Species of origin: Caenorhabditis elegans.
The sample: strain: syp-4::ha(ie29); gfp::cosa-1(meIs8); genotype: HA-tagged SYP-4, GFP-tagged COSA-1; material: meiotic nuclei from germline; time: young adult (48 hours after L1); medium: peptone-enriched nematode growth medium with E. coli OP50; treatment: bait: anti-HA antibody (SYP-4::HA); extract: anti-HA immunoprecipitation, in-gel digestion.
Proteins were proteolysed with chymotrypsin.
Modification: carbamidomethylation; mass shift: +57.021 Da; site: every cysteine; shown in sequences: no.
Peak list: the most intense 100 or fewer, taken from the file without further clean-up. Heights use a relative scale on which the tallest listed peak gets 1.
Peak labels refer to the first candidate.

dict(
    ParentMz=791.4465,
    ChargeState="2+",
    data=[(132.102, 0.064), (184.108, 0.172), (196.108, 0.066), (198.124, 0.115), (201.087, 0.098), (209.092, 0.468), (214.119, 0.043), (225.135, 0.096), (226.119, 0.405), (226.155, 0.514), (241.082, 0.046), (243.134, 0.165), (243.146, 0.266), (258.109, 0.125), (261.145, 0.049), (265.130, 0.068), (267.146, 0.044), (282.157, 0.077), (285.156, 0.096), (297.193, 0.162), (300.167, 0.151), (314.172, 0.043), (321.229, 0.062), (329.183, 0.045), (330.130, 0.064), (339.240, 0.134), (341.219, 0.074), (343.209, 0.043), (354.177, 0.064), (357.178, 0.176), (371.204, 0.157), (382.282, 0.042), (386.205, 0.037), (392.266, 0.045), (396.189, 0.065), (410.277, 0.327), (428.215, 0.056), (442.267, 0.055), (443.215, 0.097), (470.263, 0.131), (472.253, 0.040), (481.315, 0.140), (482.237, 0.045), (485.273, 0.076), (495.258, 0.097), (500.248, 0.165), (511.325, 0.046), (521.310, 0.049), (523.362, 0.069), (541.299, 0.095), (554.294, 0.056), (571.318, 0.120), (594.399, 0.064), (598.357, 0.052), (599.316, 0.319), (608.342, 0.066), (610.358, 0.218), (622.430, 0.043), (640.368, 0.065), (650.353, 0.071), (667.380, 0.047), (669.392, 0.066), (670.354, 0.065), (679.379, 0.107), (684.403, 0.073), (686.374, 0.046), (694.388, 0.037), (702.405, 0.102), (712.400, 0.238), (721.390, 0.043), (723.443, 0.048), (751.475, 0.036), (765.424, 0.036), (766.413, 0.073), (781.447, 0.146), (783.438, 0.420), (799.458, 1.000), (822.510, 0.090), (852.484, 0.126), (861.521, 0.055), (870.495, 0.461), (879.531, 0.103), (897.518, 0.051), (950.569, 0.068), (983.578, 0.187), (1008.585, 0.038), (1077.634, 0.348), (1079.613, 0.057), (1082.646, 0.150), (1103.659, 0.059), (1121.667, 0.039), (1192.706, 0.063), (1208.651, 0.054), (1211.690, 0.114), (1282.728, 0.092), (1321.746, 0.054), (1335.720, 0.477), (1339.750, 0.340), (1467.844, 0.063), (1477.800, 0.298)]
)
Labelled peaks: 132.102: y1 +L, 261.145: y2 +E, 702.405: y6, 799.458: y7 +P, 870.495: y8 +A, 983.578: y9 +I, 1082.646: y10 +V, 1211.690: y11 +E, 1282.728: y12 +A, 1339.750: y13 +G, 1467.844: y14 +K, 243.146: b2 +NK, 300.167: b3 +G, 371.204: b4 +A, 500.248: b5 +E, 599.316: b6 +V, 712.400: b7 +I, 783.438: b8 +A, 1008.585: b10 +PK, 1121.667: b11 +L, 1192.706: b12 +A, 1321.746: b13 +E, 243.134: y2-H2O, 443.215: y4-H2O, 781.447: y7-H2O, 852.484: y8-H2O, 225.135: b2-H2O, 226.119: b2-NH3, 282.157: b3-H2O, 354.177: b4-NH3, 482.237: b5-H2O, 694.388: b7-H2O, 765.424: b8-H2O, 766.413: b8-NH3, 1103.659: b11-H2O, 343.209: a4, 472.253: a5, 571.318: a6, 684.403: a7, 201.087: int. AE, 226.155: int. PK, 258.109: int. GAE, 297.193: int. APK, 314.172: int. LAE, 330.130: int. AEE, 339.240: int. PKL, 357.178: int. GAEV, 386.205: int. KGAE, 410.277: int. IAPK, 442.267: int. KLAE
Best match: NKGAEVIAPKLAEEL
How sure: high
Elemental formula: C70H120N18O23
Calculated mass: 1580.8774 Da
Error: +0.7 ppm
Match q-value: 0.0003
Protein match: Glutamate dehydrogenase (gdh-1, Q23621)
Observed mass: 1580.878 Da
Order not shown by the fragments: none